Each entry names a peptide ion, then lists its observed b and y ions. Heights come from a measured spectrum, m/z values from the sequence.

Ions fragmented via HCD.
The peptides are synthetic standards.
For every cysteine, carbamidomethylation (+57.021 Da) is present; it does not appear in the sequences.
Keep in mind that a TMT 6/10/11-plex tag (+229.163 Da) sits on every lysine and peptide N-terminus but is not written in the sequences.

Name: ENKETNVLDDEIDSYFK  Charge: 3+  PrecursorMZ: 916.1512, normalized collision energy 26
523.344 , 50 [y2]
637.361 , 50 [b7(2+)]
693.903 , 50 [b8(2+)]
751.417 , 100 [b9(2+)]
773.440 , 50 [y4]
808.930 , 75 [b10(2+)]
873.452 , 75 [b11(2+)]
888.466 , 50 [y5]
929.994 , 50 [b12(2+)]
987.507 , 75 [b13(2+)]

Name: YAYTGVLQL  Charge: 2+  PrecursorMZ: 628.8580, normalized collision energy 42
132.102 , 8 [y1]
260.160 , 4 [y2]
393.234 , 22 [b1]
464.271 , 38 [b2]
627.334 , 27 [b3]
728.382 , 22 [b4]
785.403 , 100 [b5]
884.472 , 29 [b6]
997.556 , 3 [b7]

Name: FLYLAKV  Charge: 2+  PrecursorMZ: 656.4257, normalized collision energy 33
377.239 , 100 [b1]
475.344 , 31 [y2]
490.323 , 61 [b2]
546.381 , 67 [y3]
597.886 , 48 [b6(2+)]
653.386 , 63 [b3]
659.465 , 43 [y4]
766.470 , 41 [b4]
822.529 , 66 [y5]
837.507 , 22 [b5]
935.613 , 52 [y6]

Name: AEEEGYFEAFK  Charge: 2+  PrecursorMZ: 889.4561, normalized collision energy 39
301.207 , 62 [b1]
376.276 , 100 [y1]
430.250 , 81 [b2]
523.344 , 66 [y2]
559.292 , 76 [b3]
594.381 , 85 [y3]
688.335 , 60 [b4]
723.424 , 41 [y4]
745.357 , 63 [b5]
870.492 , 45 [y5]
908.420 , 75 [b6]
1033.556 , 14 [y6]
1055.488 , 36 [b7]
1090.577 , 36 [y7]
1184.531 , 67 [b8]
1219.620 , 18 [y8]
1255.568 , 41 [b9]
1402.636 , 15 [b10]

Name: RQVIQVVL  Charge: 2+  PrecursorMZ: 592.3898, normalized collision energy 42
132.102 , 4 [y1]
231.170 , 6 [y2]
363.745 , 16 [b4(2+)]
386.271 , 5 [b1]
427.774 , 100 [b5(2+)]
477.308 , 13 [b6(2+)]
514.330 , 3 [b2]
526.843 , 3 [b7(2+)]
613.398 , 7 [b3]
726.482 , 15 [b4]
854.541 , 23 [b5]
953.609 , 6 [b6]